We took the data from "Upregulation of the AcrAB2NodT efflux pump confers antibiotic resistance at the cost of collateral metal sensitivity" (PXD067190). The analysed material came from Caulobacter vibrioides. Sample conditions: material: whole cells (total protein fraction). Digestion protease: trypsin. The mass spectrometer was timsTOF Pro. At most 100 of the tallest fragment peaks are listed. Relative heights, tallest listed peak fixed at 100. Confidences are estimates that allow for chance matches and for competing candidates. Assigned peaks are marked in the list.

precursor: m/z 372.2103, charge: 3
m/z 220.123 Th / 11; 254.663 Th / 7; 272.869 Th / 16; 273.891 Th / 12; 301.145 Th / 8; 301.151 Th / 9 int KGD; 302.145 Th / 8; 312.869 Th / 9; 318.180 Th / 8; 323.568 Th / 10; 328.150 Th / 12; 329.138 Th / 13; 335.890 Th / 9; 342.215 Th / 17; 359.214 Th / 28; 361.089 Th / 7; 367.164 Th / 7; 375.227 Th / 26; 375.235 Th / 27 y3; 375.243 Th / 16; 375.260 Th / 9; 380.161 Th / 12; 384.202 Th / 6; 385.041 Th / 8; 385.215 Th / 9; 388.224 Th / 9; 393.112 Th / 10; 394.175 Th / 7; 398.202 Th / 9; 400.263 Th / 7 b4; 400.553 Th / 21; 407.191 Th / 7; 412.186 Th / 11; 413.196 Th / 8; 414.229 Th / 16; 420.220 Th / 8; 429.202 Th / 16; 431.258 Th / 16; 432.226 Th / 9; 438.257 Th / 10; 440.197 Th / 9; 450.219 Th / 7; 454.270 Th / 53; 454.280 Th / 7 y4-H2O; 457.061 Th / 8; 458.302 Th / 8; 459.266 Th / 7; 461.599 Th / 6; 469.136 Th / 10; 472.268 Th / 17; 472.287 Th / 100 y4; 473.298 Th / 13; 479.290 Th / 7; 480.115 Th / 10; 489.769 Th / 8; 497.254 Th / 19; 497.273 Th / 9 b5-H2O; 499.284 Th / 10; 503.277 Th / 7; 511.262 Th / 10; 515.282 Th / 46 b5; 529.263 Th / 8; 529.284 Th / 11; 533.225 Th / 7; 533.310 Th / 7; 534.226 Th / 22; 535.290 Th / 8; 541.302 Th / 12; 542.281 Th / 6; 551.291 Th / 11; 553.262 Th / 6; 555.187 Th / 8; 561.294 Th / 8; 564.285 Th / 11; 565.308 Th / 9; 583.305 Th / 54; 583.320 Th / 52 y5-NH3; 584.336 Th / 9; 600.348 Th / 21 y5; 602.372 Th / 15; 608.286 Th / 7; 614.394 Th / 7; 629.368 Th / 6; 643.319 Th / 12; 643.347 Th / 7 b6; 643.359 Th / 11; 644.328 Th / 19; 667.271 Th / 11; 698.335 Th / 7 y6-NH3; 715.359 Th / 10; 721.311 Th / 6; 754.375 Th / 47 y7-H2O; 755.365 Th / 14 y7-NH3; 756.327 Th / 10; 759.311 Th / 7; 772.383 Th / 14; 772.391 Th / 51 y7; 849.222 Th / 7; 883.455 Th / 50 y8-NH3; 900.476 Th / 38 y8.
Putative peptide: TLKGDQPTVR - confident
Precursor error: -4.6 ppm; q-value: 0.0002; Protein's organism: Caulobacter vibrioides